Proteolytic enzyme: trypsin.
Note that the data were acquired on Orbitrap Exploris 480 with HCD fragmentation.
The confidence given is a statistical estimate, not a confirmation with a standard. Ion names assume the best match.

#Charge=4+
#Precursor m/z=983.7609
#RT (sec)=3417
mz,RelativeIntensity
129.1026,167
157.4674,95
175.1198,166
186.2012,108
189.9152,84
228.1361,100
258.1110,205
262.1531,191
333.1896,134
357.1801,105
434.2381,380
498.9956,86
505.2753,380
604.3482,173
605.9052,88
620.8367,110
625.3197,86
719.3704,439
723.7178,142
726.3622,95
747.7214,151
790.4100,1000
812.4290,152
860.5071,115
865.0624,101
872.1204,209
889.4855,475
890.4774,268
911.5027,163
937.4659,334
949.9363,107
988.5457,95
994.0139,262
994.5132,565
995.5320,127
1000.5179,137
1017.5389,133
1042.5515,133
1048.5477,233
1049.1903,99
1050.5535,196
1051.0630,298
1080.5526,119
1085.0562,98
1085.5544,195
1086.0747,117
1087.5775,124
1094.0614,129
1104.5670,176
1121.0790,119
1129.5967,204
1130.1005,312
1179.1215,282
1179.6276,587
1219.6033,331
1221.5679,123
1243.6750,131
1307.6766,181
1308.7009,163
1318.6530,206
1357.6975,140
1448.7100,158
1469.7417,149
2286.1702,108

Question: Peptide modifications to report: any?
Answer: The answer is no.

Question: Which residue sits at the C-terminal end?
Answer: Arginine [R].

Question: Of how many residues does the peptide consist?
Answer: Residues: 38.

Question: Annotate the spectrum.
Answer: y8 at 790.41 | b23++ 13C at 1179.63 | b19++ 13C at 994.51 | y9 at 889.49 | y7 at 719.37 | y5 at 505.28 | y4 at 434.24 | b18++ at 937.47 | y12 at 1219.60 | b22++ 13C at 1130.10 | b20++ 13C at 1051.06 | b23++ at 1179.12 | b19++ at 994.01 | b25+++ at 872.12 | y13 at 1318.65 | internal QE at 258.11 | b22++ at 1129.60 | b20++ at 1050.55 | b21-NH3++ at 1085.55 | y2 at 262.15 | b25++ at 1307.68 | y11 at 1104.57 | y6 at 604.35 | y1 at 175.12 | b9 at 911.50 | b8 at 812.43 | b15 at 1469.74 | y10-NH3 at 1000.52 | y3 at 333.19 | y10 at 1017.54 | b21++ at 1094.06 | b22-NH3++ at 1121.08 | b7++ at 357.18 | internal VQ at 228.14 | b21-H2O++ at 1085.06 | b15-H2O++ at 726.36 | b18+++ at 625.32

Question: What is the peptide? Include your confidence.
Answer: EADRGLAVVEEAGTAFKEILSAVQEVDSQVADVATASR
P(correct): 99%
Other possibilities: -

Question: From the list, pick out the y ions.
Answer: y1, y2, y3, y4, y5, y6, y7, y8, y9, y10, y11, y12 and y13.